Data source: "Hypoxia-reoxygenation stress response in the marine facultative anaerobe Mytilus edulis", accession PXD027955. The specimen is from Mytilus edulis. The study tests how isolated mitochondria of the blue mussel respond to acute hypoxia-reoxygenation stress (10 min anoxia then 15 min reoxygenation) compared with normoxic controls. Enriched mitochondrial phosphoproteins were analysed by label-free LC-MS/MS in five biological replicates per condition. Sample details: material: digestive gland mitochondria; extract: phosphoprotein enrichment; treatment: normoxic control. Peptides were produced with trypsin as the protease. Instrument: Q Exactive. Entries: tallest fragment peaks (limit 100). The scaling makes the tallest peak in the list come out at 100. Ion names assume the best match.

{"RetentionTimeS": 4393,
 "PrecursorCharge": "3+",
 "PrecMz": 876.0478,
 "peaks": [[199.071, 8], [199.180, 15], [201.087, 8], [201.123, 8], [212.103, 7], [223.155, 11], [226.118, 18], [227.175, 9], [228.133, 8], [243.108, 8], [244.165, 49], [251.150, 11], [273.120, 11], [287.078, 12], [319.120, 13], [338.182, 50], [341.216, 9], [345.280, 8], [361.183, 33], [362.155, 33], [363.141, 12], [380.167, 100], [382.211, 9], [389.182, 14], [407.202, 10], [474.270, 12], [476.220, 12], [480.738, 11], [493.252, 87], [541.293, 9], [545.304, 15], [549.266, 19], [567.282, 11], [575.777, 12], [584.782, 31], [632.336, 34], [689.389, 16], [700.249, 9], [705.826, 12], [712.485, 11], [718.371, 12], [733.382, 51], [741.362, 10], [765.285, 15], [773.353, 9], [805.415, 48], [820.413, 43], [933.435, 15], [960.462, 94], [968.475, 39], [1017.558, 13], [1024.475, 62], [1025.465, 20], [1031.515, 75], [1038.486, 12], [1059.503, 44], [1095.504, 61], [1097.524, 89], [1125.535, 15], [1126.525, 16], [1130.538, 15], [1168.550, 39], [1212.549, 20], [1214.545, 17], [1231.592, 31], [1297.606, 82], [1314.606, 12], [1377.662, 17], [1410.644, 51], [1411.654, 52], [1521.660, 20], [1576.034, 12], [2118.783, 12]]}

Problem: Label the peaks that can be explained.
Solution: 361.183 (y(3) +ADR) | 474.270 (y(4) +L) | 545.304 (y(5) +A) | 632.336 (y(6) +S) | 733.382 (y(7) +T) | 820.413 (y(8) +S) | 1024.475 (y(10) +M[Oxidation]G) | 1095.504 (y(11) +A) | 243.108 (b(2) +NQ) | 380.167 (b(3) +H) | 493.252 (b(4) +I) | 718.371 (b(6) +PQ) | 273.120 (y(2)-NH3) | 1031.515 (y(11)-CH4SO) | 362.155 (b(3)-H2O) | 363.141 (b(3)-NH3) | 476.220 (b(4)-NH3) | 389.182 (PQY internal)

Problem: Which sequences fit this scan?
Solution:
- NQHIPQYC[Carbamidomethyl]GSC[Carbamidomethyl]WAM[Oxidation]GSTSALADR (0.98)

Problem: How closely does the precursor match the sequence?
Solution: Against the calculated m/z of 876.0459, the error is +2.2 ppm.

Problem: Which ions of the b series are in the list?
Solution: b2, b3, b4 and b6.